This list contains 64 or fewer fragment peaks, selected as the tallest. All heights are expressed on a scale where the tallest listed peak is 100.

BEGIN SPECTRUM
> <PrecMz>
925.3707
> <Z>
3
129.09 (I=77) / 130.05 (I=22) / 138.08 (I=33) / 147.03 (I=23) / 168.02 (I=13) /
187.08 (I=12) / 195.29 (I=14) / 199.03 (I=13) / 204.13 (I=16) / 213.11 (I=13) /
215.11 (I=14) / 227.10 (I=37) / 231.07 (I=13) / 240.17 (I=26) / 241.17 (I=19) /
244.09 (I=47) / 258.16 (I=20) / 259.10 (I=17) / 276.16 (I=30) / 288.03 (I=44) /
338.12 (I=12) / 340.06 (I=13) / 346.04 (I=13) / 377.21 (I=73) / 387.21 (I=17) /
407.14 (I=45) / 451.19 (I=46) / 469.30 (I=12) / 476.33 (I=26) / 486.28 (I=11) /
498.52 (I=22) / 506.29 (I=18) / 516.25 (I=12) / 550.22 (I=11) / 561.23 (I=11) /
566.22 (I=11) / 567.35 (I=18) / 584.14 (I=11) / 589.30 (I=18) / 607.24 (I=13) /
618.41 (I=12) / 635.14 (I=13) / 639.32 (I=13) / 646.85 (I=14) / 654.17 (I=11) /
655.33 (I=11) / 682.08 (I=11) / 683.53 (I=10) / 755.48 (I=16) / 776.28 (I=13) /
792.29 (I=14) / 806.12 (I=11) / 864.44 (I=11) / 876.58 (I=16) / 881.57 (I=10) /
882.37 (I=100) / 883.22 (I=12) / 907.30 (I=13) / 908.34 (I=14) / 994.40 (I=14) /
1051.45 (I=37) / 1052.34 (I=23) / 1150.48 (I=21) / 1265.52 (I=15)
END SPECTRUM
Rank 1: EEKES[Phospho]DDKPEIEDVGSDEEEEEK
Confidence: very strong
Calculated mass: 2773.0862 Da; Mass error: +1.4 ppm; Explained intensity: 25%; Cleavages seen: 10 of 22; From protein: Heat shock protein HSP 90-alpha (Hsp90aa1, P07901); Taxon: Mus musculus; Precursor neutral mass: 2773.090 Da; Order not shown by the fragments: E1-K3, S5-E12
Peak assignments:
129.09	y1-H2O
147.03	y1
231.07	a2
258.16	y2-H2O
276.16	y2
387.21	b3
516.25	b4
755.48	b12²⁺
792.29	y6
907.30	y7
994.40	y8
1051.45	y9
1052.34	y9 isotope
1150.48	y10
1265.52	y11

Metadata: Sample organism: Mus musculus. MS used: Orbitrap Fusion Lumos. Fragments were measured at unit resolution, so match them within 0.5 m/z.